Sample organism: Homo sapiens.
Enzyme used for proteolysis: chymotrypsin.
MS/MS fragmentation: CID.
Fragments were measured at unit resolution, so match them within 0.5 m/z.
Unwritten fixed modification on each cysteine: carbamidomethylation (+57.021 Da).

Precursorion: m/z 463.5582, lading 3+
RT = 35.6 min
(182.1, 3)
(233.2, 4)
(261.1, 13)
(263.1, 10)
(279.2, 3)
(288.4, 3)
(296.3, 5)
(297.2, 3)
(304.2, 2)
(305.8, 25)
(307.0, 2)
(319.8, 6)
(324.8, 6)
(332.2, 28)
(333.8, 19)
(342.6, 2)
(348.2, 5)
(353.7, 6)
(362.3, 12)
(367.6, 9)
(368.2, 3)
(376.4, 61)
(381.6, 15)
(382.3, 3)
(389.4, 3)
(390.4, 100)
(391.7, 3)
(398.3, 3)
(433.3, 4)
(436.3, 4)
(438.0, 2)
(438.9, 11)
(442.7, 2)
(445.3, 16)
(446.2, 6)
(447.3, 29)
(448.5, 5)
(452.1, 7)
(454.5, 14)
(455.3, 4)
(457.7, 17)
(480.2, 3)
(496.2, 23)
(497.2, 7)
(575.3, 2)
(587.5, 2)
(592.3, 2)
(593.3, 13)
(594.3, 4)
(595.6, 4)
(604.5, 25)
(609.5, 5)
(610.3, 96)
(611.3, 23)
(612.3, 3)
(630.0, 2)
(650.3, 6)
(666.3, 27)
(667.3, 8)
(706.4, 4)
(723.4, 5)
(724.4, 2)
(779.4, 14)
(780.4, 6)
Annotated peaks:
  182.1 y1 +Y
  496.2 y4 +GKE
  610.3 y5 +N
  305.8 y5^2
  723.4 y6 +L
  362.3 y6^2
  480.2 b4
  666.3 b5 +W
  333.8 b5^2
  779.4 b6 +L
  390.4 b6^2
  447.3 b7^2 +N
  604.5 b10^2 +GKE
  593.3 y5-17
  348.2 b3-17
  457.7 parent-18^3
  497.2 y4 13C
  594.3 y5-17 13C
  611.3 y5 13C
  667.3 b5 13C
  724.4 y6 13C
  780.4 b6 13C
Ranked matches:
1. VHQDWLNGKEY (0.99)
Modifications: none
Formula: C63H89N17O19
Theoretical neutral mass: 1387.6521 Da
Error: +0.5 ppm
Share of listed intensity explained: 61%
Measured neutral mass: 1387.653 Da
Order taken from the database: V1-D4, G8-E10